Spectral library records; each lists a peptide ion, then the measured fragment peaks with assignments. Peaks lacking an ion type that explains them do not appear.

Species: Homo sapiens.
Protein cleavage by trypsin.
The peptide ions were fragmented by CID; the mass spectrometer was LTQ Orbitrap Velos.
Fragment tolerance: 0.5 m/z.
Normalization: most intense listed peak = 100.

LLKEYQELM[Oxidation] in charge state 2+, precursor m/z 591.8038
-----
279.2, 23% y2
408.3, 16% y3
478.8, 11% y7++
484.3, 43% b4
536.2, 17% y4
583.2, 100% precursor-H2O++
647.4, 41% b5
758.5, 15% b6-NH3
775.5, 58% b6
776.7, 15% b6 M+1
828.5, 27% y6
904.6, 45% b7
905.7, 19% b7 M+1
956.5, 59% y7
1017.7, 80% b8
1018.8, 35% b8 M+1
-----
Probability: 0.99

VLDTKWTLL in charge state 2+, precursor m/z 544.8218
-----
185.2, 17% a2
213.2, 22% b2
429.5, 6% b4
479.5, 20% b8++
532.5, 14% y4
536.2, 62% precursor-H2O++
660.7, 8% y5
761.5, 10% y6
844.6, 11% b7
845.6, 6% b7 M+1
876.6, 100% y7
877.7, 37% y7 M+1
957.6, 26% b8
958.8, 13% b8 M+1
-----
Probability: 0.99

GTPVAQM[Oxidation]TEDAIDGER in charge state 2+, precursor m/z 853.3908
-----
361.2, 7% y3
408.3, 7% b5-H2O
476.3, 11% y4
554.5, 6% b6
589.4, 6% y5
660.4, 14% y6
661.5, 6% y6 M+1
683.5, 7% b7-H2O
765.5, 10% y14-H2O++
774.3, 100% y14++
844.7, 70% precursor-H2O++
1005.6, 15% y9
1046.5, 9% b10
1099.6, 5% b11-H2O
1152.7, 16% y10
1263.6, 6% y11-NH3
1351.7, 12% y12
1352.7, 9% y12 M+1
-----
Probability: 0.99